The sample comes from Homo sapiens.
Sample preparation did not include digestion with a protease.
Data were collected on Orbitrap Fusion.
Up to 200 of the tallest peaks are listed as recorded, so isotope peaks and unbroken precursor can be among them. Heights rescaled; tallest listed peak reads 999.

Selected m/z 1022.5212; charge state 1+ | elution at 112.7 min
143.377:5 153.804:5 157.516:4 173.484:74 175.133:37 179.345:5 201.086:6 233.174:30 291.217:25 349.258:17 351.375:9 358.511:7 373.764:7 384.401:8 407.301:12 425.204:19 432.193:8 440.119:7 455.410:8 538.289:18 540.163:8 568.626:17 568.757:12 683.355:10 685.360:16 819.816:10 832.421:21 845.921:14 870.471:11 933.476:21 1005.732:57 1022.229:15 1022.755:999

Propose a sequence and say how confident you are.
[Gln->pyro-Glu]-QLAEIFFTA - 98%

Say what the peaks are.
b4 425.204, b5 538.289, b6 685.360, b7 832.421, b8 933.476